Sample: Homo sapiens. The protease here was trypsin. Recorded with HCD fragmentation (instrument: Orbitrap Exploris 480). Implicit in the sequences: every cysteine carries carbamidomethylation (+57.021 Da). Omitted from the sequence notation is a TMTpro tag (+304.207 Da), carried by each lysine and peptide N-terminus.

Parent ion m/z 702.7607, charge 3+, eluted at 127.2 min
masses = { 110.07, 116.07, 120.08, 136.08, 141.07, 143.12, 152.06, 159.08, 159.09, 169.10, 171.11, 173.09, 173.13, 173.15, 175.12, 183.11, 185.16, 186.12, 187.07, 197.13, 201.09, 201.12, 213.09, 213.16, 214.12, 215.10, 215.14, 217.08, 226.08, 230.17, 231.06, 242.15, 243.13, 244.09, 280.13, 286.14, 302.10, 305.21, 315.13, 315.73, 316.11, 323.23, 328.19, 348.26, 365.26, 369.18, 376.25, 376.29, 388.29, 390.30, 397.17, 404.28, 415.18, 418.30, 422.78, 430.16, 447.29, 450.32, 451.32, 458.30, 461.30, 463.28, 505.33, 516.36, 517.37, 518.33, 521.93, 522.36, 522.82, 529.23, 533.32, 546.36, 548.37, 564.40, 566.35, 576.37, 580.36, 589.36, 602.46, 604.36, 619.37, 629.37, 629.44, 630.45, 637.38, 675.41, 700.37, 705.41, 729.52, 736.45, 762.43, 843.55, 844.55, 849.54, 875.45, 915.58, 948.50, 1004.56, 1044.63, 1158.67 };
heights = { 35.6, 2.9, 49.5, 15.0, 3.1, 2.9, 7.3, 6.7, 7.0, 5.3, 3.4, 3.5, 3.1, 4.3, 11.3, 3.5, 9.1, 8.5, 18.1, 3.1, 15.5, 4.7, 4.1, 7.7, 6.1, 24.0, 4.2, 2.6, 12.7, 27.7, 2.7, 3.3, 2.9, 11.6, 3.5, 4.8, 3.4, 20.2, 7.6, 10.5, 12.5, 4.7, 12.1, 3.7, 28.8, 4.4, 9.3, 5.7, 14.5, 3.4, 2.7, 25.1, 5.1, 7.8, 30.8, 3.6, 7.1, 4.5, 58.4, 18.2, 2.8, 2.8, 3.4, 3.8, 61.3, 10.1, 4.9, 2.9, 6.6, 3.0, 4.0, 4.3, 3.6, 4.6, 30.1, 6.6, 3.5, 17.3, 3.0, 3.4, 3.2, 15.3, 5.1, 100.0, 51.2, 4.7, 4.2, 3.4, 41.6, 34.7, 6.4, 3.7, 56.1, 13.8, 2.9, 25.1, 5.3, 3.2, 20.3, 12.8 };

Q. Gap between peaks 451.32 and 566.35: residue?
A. The gap comes to 115.03. The residue that fits is aspartate (D), residue mass 115.03.

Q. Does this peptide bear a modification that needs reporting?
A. The answer is no.

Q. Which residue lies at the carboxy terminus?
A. Lysine (K)

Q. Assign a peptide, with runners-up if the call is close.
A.
#1 VIIVDAENVLVADK	0.99

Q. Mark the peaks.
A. b3 (630.45); b2 (517.37); y1 (451.32); b5 (844.55); y3 (637.38); b4 (729.52); y4 (736.45); y2 (566.35); b6 (915.58); b1 (404.28); internal VD (215.10); b7 (1044.63); cleaved tag (305.21); internal DA (187.07); internal AE (201.09); y5 (849.54); b8 (1158.67); internal EN-H2O (226.08); internal DAE (316.11); internal IVD (328.19); internal EN (244.09); internal IV-CO (185.16); internal NV-CO (186.12); internal IV (213.16); internal AEN (315.13); internal DA-CO (159.08); internal NV (214.12); a1 (376.29); internal VDAE (415.18); internal VDA (286.14); internal DAEN (430.16); internal AE-CO (173.09); internal VA (171.11); y3-H2O (619.37); a3 (602.46); internal VA-CO (143.12)

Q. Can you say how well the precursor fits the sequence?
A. The mass error is +0.5 ppm, as the calculated m/z is 702.7604.

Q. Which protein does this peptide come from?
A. Divergent protein kinase domain 2A (DIPK2A, Q8NDZ4), residues 302 to 315.

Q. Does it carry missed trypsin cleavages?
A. No missed sites.

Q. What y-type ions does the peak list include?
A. y1, y2, y3, y4 and y5.